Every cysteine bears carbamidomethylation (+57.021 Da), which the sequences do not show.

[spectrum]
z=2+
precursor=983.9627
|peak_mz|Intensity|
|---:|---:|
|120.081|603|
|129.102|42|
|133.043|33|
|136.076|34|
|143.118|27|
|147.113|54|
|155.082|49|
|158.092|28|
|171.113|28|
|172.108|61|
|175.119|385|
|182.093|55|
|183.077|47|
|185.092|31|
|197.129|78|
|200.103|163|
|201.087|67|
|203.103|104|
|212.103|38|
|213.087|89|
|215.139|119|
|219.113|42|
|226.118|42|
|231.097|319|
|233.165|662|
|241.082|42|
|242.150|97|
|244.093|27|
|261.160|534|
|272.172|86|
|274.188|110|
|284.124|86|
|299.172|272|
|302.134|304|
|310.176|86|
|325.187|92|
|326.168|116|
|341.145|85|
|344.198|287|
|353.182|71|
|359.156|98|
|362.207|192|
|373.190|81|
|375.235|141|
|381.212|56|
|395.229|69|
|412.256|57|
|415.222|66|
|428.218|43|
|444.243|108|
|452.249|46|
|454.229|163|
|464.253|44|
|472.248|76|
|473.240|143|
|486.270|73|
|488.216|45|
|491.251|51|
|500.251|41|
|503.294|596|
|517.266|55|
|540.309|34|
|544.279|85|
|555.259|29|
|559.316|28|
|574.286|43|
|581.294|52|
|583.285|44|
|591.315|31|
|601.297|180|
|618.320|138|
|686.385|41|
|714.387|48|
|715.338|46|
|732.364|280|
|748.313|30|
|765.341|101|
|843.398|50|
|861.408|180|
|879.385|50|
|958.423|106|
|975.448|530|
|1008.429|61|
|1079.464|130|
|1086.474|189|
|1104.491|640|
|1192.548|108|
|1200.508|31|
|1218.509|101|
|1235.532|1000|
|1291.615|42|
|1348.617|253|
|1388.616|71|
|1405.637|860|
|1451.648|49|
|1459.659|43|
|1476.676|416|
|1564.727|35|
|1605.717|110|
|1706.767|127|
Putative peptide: FLTEAGLMENENDQTVR - 0.99
PTMs: none
Chemical formula: C82H131N23O31S
Calculated mass: 1965.9102 Da
Precursor mass error: +0.3 ppm
Explained intensity: 77%
Residues the ladder does not order: F1-L2
Assigned peaks: 120.081 -> immonium F | 143.118 -> int(GL-CO) | 158.092 -> y1-NH3+ | 171.113 -> int(GL) | 175.119 -> y1+ | 183.077 -> int(EA-H2O) | 197.129 -> int(LT-H2O) | 201.087 -> int(EA) | 203.103 -> int(TE-CO) | 213.087 -> int(TE-H2O) | 215.139 -> int(LT) | 231.097 -> int(TE) | 233.165 -> a2+ | 242.150 -> int(AGL) | 244.093 -> int(EN) | 261.160 -> b2+ | 274.188 -> y2+ | 284.124 -> int(TEA-H2O) | 302.134 -> int(TEA) | 344.198 -> b3-H2O+ | 359.156 -> int(TEAG) | 362.207 -> b3+ | 373.190 -> int(AGLM) | 375.235 -> y3+ | 415.222 -> int(LTEA) | 473.240 -> b4-H2O+ | 486.270 -> y4-NH3+ | 488.216 -> int(LMEN) | 491.251 -> b4+ | 503.294 -> y4+ | 544.279 -> b5-H2O+ | 601.297 -> b6-H2O+ | 618.320 -> y5+ | 714.387 -> b7-H2O+ | 715.338 -> y6-NH3+ | 732.364 -> y6+ | 843.398 -> y7-H2O+ | 861.408 -> y7+ | 958.423 -> y8-NH3+ | 975.448 -> y8+ | 1086.474 -> y9-H2O+ | 1104.491 -> y9+ | 1218.509 -> y10-NH3+ | 1235.532 -> y10+ | 1348.617 -> y11+ | 1388.616 -> y12-NH3+ | 1405.637 -> y12+ | 1459.659 -> y13-NH3+ | 1476.676 -> y13+ | 1605.717 -> y14+ | 1706.767 -> y15+

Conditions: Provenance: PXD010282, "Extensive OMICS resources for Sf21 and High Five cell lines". Species listed for the study: Spodoptera frugiperda and Trichoplusia ni. Sample details: strain: Sf21; material: cells; extract: tryptic peptides, high pH reversed-phase prefractionated; method: MaxQuant Andromeda peak list, HCD FTMS. The sample was digested using trypsin. The software merged each recognised isotope cluster into one peak at charge 1.